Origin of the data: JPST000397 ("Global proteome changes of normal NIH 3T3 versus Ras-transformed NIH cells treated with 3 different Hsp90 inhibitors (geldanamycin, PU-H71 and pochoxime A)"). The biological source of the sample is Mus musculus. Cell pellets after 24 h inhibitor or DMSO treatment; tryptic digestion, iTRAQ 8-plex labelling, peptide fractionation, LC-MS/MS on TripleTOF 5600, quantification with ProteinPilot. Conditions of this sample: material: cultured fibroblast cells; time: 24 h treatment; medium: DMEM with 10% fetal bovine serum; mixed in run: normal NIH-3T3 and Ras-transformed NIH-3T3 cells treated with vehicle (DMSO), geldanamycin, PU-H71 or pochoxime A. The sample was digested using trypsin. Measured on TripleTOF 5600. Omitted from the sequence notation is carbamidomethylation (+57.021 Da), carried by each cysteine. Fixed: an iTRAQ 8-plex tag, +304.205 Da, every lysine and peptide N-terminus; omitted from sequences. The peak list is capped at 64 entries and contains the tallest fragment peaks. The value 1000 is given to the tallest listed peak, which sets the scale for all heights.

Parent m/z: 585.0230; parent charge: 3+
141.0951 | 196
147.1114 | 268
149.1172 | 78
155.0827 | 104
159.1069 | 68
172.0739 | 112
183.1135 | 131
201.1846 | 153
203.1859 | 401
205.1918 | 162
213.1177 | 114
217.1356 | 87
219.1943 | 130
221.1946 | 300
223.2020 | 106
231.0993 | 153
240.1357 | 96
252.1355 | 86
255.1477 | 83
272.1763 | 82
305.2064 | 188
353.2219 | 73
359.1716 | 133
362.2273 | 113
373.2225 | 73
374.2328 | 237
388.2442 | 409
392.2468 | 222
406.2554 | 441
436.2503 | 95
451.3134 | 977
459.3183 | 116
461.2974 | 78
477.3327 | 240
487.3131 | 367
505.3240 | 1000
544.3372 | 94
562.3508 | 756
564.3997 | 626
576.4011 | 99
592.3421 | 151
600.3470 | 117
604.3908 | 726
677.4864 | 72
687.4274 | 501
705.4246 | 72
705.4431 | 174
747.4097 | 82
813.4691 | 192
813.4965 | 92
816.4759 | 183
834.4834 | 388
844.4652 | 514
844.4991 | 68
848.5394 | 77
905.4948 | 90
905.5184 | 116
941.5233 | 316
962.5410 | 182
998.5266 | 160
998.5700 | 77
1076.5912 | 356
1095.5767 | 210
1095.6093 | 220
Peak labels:
- 505.3240: b2
- 451.3134: y1
- 604.3908: b3
- 564.3997: y2
- 687.4274: b4-H2O
- 406.2554: b1
- 834.4834: b5
- 487.3131: b2-H2O
- 1076.5912: b8
- 477.3327: a2
- 816.4759: b5-H2O
- 962.5410: b7
- 705.4431: b4
- 905.5184: b6
- 576.4011: a3
- 848.5394: y5
- 677.4864: y3
Top candidate: TVVTEAGNLLK
Probability correct: 99%
PTMs: only the fixed ones | Monoisotopic mass: 1752.0607 Da | Precursor mass error: -7.7 ppm | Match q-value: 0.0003 | Organism: Mus musculus